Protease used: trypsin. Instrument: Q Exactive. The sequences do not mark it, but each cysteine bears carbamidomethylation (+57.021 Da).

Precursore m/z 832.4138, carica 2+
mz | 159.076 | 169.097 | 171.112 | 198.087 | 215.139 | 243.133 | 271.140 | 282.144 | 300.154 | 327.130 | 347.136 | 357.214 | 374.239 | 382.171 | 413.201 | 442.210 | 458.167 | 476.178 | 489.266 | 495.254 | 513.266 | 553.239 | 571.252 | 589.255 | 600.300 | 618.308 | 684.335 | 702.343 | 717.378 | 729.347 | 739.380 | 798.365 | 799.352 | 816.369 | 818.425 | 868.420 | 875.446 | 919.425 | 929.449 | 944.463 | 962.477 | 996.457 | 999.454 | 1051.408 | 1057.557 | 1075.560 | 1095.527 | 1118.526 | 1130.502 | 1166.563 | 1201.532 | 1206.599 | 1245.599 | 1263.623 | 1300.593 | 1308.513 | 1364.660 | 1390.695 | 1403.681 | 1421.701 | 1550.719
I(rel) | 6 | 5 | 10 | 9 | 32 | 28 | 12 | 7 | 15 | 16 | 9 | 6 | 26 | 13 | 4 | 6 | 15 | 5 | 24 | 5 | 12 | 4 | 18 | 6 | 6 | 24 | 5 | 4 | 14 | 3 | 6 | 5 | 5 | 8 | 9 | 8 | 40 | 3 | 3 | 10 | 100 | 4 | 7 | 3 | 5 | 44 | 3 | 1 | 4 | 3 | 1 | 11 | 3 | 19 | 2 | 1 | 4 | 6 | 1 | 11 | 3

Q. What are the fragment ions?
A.
y3+ 374.239
y4+ 489.266
y5+ 618.308
y6+ 717.378
y7+ 818.425
y8+ 875.446
y9+ 962.477
y10+ 1075.560
y11+ 1206.599
y12+ 1263.623
y13+ 1364.660
y14+ 1421.701
y15+ 1550.719
b2+ 243.133
b3+ 300.154
b7+ 702.343
y3-NH3+ 357.214
y5-H2O+ 600.300
y9-H2O+ 944.463
y10-H2O+ 1057.557
y12-H2O+ 1245.599
y14-H2O+ 1403.681
b3-H2O+ 282.144
b6-H2O+ 571.252
b7-H2O+ 684.335
a2+ 215.139
internal-GT 159.076
internal-GTGM 347.136

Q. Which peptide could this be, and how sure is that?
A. LEGTGMISGTVEDNLK (high, 99%)

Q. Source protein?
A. Apolipoprotein B-100 (apoba, A0A1S3SQ44), residues 1365 to 1380.

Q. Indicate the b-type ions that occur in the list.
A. b2, b3 and b7.

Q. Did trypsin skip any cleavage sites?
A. The peptide contains none.